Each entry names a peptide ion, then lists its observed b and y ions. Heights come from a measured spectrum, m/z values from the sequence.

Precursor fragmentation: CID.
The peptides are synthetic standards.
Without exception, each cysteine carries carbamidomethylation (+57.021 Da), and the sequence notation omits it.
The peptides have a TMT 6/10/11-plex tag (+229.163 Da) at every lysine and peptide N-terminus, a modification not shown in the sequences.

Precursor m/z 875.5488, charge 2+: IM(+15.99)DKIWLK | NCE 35
343.254 = 82 b_1; 376.276 = 223 y_1; 489.360 = 129 y_2; 490.290 = 47 b_2; 538.333 = 12 b_5(2+); 573.394 = 999 y_5(2+); 605.317 = 353 b_3; 631.373 = 129 b_6(2+); 675.439 = 341 y_3; 687.915 = 106 b_7(2+)
704.425 = 47 y_7(2+); 788.523 = 141 y_4; 962.575 = 47 b_4; 1075.659 = 118 b_5; 1145.781 = 611 y_5; 1260.808 = 82 y_6; 1261.738 = 82 b_6; 1374.822 = 165 b_7; 1407.843 = 47 y_7

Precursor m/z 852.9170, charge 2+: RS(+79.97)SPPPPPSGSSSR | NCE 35
262.151 = 20 y_2; 339.164 = 30 y_7(2+); 386.271 = 150 b_1; 387.691 = 20 y_8(2+); 436.215 = 20 y_4; 493.237 = 40 y_5; 514.760 = 20 b_7(2+); 553.270 = 30 b_2; 576.786 = 20 y_12(2+); 606.802 = 30 b_9(2+)
635.313 = 20 b_10(2+); 640.302 = 110 b_3; 660.285 = 30 y_13(2+); 677.321 = 40 y_7; 678.829 = 50 b_11(2+); 722.345 = 40 b_12(2+); 737.354 = 110 b_4; 765.861 = 80 b_13(2+); 774.374 = 320 y_8; 834.407 = 789 b_5
871.427 = 100 y_9; 931.460 = 20 b_6; 968.480 = 100 y_10; 1065.532 = 999 y_11; 1152.564 = 180 y_12; 1319.563 = 50 y_13; 1443.683 = 20 b_12; 1530.715 = 20 b_13

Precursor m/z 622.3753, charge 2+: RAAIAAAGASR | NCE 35
175.119 = 20 y_1; 262.151 = 20 y_2; 333.188 = 10 y_3; 356.737 = 40 b_5(2+); 386.271 = 300 b_1; 390.210 = 30 y_4; 392.256 = 80 b_6(2+); 427.774 = 100 b_7(2+); 429.743 = 30 y_10(2+); 456.285 = 300 b_8(2+)
457.308 = 50 b_2; 461.247 = 50 y_5; 491.803 = 270 b_9(2+); 528.346 = 80 b_3; 532.284 = 60 y_6; 535.319 = 400 b_10(2+); 603.321 = 170 y_7; 641.430 = 70 b_4; 712.467 = 90 b_5; 716.405 = 100 y_8
783.504 = 100 b_6; 787.442 = 230 y_9; 854.541 = 110 b_7; 858.479 = 999 y_10; 911.562 = 90 b_8; 982.600 = 150 b_9; 1069.632 = 290 b_10

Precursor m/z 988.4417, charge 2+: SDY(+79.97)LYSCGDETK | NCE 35
317.202 = 50 b_1; 376.276 = 210 y_1; 432.229 = 370 b_2; 477.323 = 340 y_2; 594.774 = 60 y_8(2+); 606.366 = 999 y_3; 675.259 = 130 b_3; 721.393 = 80 y_4; 772.831 = 10 y_10(2+); 778.414 = 310 y_5
788.343 = 310 b_4; 830.344 = 10 y_11(2+); 938.445 = 549 y_6; 951.406 = 480 b_5; 1025.477 = 579 y_7; 1038.438 = 50 b_6; 1188.540 = 330 y_8; 1198.469 = 80 b_7; 1255.490 = 50 b_8; 1301.625 = 170 y_9
1370.517 = 809 b_9; 1499.560 = 170 b_10; 1544.654 = 340 y_10; 1600.608 = 50 b_11; 1659.681 = 70 y_11

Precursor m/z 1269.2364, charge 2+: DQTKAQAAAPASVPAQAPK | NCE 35
376.276 = 30 y_1; 473.256 = 440 b_2; 544.366 = 110 y_3; 574.303 = 10 b_3; 672.424 = 130 y_4; 704.411 = 20 y_13(2+); 743.461 = 20 y_5; 756.433 = 20 b_11(2+); 799.949 = 40 b_12(2+); 840.514 = 999 y_6
849.483 = 30 b_13(2+); 931.561 = 120 b_4; 933.528 = 10 b_15(2+); 939.582 = 70 y_7; 982.588 = 40 y_16(2+); 997.557 = 40 b_16(2+); 1002.598 = 130 b_5; 1026.615 = 110 y_8; 1033.076 = 70 b_17(2+); 1097.652 = 310 y_9
1130.657 = 230 b_6; 1194.704 = 659 y_10; 1201.694 = 290 b_7; 1272.731 = 170 b_8; 1336.779 = 100 y_12; 1343.768 = 819 b_9; 1407.816 = 80 y_13; 1440.821 = 10 b_10; 1511.858 = 90 b_11; 1535.874 = 30 y_14
1598.890 = 120 b_12; 1606.911 = 40 y_15; 1697.959 = 470 b_13; 1866.049 = 40 b_15; 1994.107 = 90 b_16

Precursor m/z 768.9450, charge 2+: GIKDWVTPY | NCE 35
279.134 = 100 y_2; 380.182 = 70 y_3; 400.276 = 30 b_2; 436.784 = 450 b_4(2+); 529.824 = 160 b_5(2+); 579.358 = 450 b_6(2+); 629.882 = 999 b_7(2+); 665.329 = 30 y_5; 678.408 = 30 b_8(2+); 757.534 = 20 b_3
780.356 = 10 y_6; 872.561 = 170 b_4; 1058.640 = 40 b_5; 1137.614 = 10 y_7; 1157.708 = 140 b_6; 1258.756 = 130 b_7

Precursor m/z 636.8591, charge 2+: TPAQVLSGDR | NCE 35
331.218 = 350 b_1; 347.167 = 20 y_3; 434.199 = 50 y_4; 471.754 = 20 y_9(2+); 499.308 = 40 b_3; 547.283 = 70 y_5; 627.366 = 360 b_4; 646.352 = 40 y_6; 726.435 = 170 b_5; 774.410 = 40 y_7
839.519 = 140 b_6; 845.448 = 30 y_8; 926.551 = 70 b_7; 942.500 = 999 y_9; 983.572 = 20 b_8; 1098.599 = 280 b_9